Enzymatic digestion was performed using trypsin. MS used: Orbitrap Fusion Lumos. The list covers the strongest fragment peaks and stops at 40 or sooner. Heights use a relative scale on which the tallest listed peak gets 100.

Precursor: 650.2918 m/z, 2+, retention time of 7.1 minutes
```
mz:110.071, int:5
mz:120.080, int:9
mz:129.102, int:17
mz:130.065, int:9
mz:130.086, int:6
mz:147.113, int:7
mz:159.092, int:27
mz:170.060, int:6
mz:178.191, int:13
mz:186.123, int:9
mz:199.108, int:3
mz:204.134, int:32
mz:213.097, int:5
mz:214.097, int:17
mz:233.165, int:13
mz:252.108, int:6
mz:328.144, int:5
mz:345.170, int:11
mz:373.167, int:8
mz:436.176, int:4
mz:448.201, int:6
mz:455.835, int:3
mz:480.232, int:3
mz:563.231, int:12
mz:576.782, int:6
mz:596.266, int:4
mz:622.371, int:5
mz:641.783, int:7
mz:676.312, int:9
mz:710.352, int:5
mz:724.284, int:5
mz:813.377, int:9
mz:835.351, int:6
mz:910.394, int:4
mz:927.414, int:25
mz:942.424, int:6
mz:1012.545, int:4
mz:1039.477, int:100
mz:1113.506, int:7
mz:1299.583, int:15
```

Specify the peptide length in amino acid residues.
Length: 10 residues.

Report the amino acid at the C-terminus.
That is lysine (K).

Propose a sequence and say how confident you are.
WWNHIDEDGK (confidence 99%)

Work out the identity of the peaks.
[(110.071, "immonium H"), (129.102, "y1-H2O"), (130.086, "y1-NH3"), (147.113, "y1"), (159.092, "immonium W"), (186.123, "y2-H2O"), (204.134, "y2"), (252.108, "internal NH"), (345.170, "a2"), (373.167, "b2"), (448.201, "y4"), (563.231, "y5"), (641.783, "prec-NH3 2+"), (676.312, "y6"), (813.377, "y7"), (835.351, "b6-NH3"), (910.394, "y8-NH3"), (927.414, "y8"), (1113.506, "y9"), (1299.583, "prec")]

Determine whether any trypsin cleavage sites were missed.
No missed cleavages.

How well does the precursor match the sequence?
m/z calculated: 650.2913. Resulting error: +0.8 ppm.

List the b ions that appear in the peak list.
b2.